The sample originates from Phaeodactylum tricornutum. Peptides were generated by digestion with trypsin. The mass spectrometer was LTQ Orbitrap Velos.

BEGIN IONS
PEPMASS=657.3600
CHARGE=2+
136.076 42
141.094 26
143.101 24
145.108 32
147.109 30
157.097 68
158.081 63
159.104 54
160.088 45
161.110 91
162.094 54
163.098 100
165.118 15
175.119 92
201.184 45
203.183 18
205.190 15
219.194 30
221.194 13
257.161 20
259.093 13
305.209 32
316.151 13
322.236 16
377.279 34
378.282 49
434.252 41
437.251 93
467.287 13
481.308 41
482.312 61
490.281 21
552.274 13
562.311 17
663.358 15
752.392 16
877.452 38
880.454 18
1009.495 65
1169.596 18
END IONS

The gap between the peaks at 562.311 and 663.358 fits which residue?
With a residue mass of 101.048, threonine (T) matches the gap of 101.047.

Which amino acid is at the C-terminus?
That is arginine (R).

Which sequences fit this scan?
{"[+304.2054]-EQTVDYVR": "90%"}

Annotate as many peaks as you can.
175.12  y1
437.25  y3
552.27  y4
752.39  y6
880.45  y7
434.25  b1
562.31  b2
663.36  b3
877.45  b5
257.16  y2-17
316.15  int(TVD)
136.08  imm. Y
305.21  tag ion